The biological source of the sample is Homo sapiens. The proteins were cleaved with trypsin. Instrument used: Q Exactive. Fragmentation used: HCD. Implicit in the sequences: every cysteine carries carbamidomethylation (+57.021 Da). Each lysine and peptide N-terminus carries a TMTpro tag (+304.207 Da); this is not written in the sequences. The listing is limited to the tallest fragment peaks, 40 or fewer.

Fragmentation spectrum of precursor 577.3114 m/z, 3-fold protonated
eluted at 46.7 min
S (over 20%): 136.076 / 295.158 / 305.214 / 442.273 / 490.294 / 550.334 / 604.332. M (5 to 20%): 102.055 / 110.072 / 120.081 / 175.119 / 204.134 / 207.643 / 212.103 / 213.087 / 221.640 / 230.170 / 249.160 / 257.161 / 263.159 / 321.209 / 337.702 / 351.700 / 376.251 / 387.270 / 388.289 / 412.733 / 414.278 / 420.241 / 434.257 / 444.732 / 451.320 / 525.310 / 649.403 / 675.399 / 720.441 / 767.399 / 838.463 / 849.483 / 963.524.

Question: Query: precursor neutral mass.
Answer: 1728.912 Da = 3 × (m/z − 1.00728).

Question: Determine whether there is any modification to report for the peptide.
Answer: No.

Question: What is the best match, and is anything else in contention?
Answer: ANNYNEAVYLVR, probability 0.99

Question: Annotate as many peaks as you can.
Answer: {"102.055": "immonium E", "136.076": "immonium Y", "175.119": "y1", "257.161": "y2-NH3", "305.214": "whole tag", "376.251": "b1", "387.270": "y3", "490.294": "b2", "550.334": "y4", "604.332": "b3", "649.403": "y5", "720.441": "y6", "767.399": "b4", "849.483": "y7", "963.524": "y8"}

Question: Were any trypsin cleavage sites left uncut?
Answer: Zero missed sites.

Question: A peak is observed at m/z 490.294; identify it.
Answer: m/z 490.294: b2, the first 2 residues (AN), charge 1+.

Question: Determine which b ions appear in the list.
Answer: b1, b2, b3 and b4.